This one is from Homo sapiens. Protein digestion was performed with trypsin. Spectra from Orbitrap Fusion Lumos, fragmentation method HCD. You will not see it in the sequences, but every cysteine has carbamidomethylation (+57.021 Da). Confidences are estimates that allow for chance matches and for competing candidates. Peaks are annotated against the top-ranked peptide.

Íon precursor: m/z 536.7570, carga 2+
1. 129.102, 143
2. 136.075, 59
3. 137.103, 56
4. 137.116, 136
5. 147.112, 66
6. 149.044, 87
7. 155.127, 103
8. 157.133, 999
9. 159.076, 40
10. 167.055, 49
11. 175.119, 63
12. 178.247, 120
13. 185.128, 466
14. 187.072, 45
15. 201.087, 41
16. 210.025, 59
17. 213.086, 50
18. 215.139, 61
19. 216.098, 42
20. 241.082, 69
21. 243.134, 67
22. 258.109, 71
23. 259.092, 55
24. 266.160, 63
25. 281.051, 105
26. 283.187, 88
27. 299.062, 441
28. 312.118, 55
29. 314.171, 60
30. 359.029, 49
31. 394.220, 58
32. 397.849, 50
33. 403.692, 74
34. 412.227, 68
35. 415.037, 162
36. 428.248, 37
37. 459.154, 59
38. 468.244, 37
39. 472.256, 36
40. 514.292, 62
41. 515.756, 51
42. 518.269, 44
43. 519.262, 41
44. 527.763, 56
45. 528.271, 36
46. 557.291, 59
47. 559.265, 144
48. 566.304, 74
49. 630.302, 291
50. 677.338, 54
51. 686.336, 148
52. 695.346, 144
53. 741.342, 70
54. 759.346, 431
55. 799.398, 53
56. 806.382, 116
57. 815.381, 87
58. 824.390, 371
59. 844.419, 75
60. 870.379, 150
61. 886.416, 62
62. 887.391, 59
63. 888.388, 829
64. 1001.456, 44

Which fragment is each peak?
155.127 -> y1 +K(+8), 283.187 -> y2 +Q, 412.227 -> y3 +E, 559.265 -> y4 +M(ox), 630.302 -> y5 +A, 759.346 -> y6 +E, 888.388 -> y7 +E, 1001.456 -> y8 +L, 185.128 -> b2 +AL, 314.171 -> b3 +E, 137.116 -> y1-H2O, 266.160 -> y2-NH3, 394.220 -> y3-H2O, 566.304 -> y5-CH4SO, 695.346 -> y6-CH4SO, 741.342 -> y6-H2O, 824.390 -> y7-CH4SO, 870.379 -> y7-H2O, 157.133 -> a2, 201.087 -> internal-EA, 215.139 -> internal-LE-CO, 241.082 -> internal-EE-H2O, 243.134 -> internal-LE, 258.109 -> internal-EQ, 259.092 -> internal-EE

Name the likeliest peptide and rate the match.
ALEEAM(ox)EQK(+8)
How sure: very strong, 99%

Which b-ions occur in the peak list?
b2 and b3.